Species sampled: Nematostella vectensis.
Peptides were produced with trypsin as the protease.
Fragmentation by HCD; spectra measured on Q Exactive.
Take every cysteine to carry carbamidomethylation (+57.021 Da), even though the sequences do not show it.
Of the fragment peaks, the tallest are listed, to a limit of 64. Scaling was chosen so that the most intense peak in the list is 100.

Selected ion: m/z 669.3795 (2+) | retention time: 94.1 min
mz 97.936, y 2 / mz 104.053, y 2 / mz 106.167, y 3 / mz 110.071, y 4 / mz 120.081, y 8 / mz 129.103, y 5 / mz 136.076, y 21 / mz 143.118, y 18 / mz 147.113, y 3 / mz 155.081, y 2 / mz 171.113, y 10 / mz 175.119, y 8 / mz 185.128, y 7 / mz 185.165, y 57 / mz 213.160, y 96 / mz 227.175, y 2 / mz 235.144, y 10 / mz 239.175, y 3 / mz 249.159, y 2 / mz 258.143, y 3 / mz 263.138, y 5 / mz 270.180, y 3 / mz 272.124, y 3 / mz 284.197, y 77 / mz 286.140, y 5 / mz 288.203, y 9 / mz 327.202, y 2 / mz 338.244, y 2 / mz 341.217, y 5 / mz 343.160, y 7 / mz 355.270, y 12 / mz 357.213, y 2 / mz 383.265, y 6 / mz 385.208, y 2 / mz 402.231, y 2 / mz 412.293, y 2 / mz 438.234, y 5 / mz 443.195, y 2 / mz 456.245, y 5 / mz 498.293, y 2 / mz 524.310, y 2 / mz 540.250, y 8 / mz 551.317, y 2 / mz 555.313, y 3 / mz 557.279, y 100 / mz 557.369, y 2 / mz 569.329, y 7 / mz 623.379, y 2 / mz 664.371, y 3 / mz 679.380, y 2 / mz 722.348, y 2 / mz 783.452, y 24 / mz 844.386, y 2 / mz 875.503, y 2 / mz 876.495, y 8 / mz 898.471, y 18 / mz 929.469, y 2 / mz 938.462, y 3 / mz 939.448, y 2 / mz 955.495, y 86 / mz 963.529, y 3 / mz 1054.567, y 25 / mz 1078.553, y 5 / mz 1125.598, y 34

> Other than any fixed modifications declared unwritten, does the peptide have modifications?
No reportable modification.

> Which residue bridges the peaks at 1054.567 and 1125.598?
Observed difference: 71.031. Matching residue: alanine (A). Residue mass: 71.037.

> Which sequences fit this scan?
VLAVGDLLPNGNR
Estimated confidence: almost certain

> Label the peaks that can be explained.
y5 (557.279), b2 (213.160), y9 (955.495), b3 (284.197), a2 (185.165), y11 (1125.598), y10 (1054.567), y7 (783.452), AV-CO internal (143.118), y8 (898.471), a4 (355.270), AV internal (171.113), y5-NH3 (540.250), y1 (175.119), AVGD internal (343.160), LA internal (185.128), b4 (383.265), GDL internal (286.140), LAVG internal (341.217), VGD internal (272.124), y9-NH3 (938.462), b6 (555.313), VGDL internal (385.208), LL internal (227.175), y4-NH3 (443.195)